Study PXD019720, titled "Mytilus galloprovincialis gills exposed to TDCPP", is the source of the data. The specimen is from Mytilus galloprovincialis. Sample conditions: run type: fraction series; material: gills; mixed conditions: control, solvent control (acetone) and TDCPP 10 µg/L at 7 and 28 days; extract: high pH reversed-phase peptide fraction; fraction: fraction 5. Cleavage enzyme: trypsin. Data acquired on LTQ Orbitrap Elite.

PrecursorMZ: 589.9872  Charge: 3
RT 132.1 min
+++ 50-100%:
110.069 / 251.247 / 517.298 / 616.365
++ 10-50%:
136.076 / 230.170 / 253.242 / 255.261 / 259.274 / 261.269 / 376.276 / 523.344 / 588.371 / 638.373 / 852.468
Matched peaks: {"376.276": "y1", "523.344": "y2", "638.373": "y3", "852.468": "y5", "517.298": "b2", "616.365": "b3", "588.371": "a3", "110.069": "immonium H", "136.076": "immonium Y", "230.170": "intact tag"}
Likeliest peptide: (tmt)-TWVHYDVDFK(tmt) (prob. 99%)
Elemental formula: C79[13C]8H124N16[15N]2O21; Calculated monoisotopic mass: 1766.9398 Da; Precursor mass error: +0.0 ppm; Cleavages seen: 6 of 9; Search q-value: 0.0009; Order not shown by the fragments: T1-W2, H4-Y5, D6-V7